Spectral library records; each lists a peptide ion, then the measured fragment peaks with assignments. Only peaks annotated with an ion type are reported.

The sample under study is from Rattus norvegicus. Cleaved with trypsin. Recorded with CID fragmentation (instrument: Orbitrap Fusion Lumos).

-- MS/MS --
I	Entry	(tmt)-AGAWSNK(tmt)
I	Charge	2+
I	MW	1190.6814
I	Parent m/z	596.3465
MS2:
273.217|198 [a1]
429.254|777 [b3]
490.313|368 [y2]
615.356|343 [b4]
702.379|245 [b5]
763.434|1000 [y4]
873.483|76 [y6-H2O]
874.431|300 [y6-NH3]
891.487|761 [y6]
Match confidence: 98%

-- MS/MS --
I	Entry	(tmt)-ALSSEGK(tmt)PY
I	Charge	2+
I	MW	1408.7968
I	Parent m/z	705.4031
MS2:
301.201|99 [b1]
386.282|28 [a2]
501.324|85 [b3]
566.337|1000 [b7++]
588.346|58 [b4]
693.413|233 [y4]
717.386|122 [b5]
822.441|46 [y5]
909.481|94 [y6]
996.513|216 [y7]
1109.580|143 [y8]
1131.705|66 [b7]
Match confidence: 99%